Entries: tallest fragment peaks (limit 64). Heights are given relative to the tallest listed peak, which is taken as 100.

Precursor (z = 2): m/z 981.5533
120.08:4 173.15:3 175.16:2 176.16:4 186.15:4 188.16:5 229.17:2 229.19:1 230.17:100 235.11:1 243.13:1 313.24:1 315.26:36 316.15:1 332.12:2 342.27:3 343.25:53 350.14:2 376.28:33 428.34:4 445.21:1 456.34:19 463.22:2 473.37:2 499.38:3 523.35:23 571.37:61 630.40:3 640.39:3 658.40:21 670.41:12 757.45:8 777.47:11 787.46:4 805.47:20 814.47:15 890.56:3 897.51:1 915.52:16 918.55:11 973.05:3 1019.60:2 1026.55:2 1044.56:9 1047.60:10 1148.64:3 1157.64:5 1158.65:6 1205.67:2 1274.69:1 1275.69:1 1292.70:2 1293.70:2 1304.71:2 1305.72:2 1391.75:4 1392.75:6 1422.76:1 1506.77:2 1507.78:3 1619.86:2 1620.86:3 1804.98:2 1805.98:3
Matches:
* (tmt)-IIDSFLETGSFFK(tmt) (0.99)
Modifications: a TMT 6/10/11-plex tag on the N-terminus and a TMT 6/10/11-plex tag on K13 | Chemical formula: C88[13C]8H146N16[15N]2O25 | Precursor mass error: +0.2 ppm | Share of listed intensity explained: 93% | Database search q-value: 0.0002 | Residues the ladder does not order: none
Explained peaks:
120.08 4 immonium F
173.15 3 n/a
175.16 2 n/a
176.16 4 n/a
186.15 4 n/a
188.16 5 n/a
229.17 2 n/a
229.19 1 n/a
230.17 100 tag ion
235.11 1 SF internal
243.13 1 LE internal
313.24 1 n/a
315.26 36 a1
316.15 1 IDS internal
332.12 2 DSF-H2O internal
342.27 3 n/a
343.25 53 b1
350.14 2 DSF internal
376.28 33 y1
428.34 4 a2
445.21 1 n/a
456.34 19 b2
463.22 2 IDSF internal
473.37 2 n/a
499.38 3 n/a
523.35 23 y2
571.37 61 b3
630.40 3 a4
640.39 3 b4-H2O
658.40 21 b4
670.41 12 y3
757.45 8 y4
777.47 11 a5
787.46 4 b5-H2O
805.47 20 b5
814.47 15 y5
890.56 3 a6
897.51 1 y6-H2O
915.52 16 y6
918.55 11 b6
973.05 3 n/a
1019.60 2 a7
1026.55 2 y7-H2O
1044.56 9 y7
1047.60 10 b7
1148.64 3 b8
1157.64 5 y8
1158.65 6 y8 13C
1205.67 2 b9
1274.69 1 b10-H2O
1275.69 1 b10-H2O 13C
1292.70 2 b10
1293.70 2 b10 13C
1304.71 2 y9
1305.72 2 y9 13C
1391.75 4 y10
1392.75 6 y10 13C
1422.76 1 n/a
1506.77 2 y11
1507.78 3 y11 13C
1619.86 2 y12
1620.86 3 y12 13C
1804.98 2 n/a
1805.98 3 n/a

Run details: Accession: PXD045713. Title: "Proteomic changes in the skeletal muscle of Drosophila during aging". Taxonomy: Drosophila melanogaster. Recorded for this sample: run type: fraction series; strain: w1118; material: thorax (skeletal muscle), male; mixed conditions: age 1 week and 8 weeks; fraction: 11. Peptides were produced with trypsin as the protease. Setup: Orbitrap Fusion, HCD.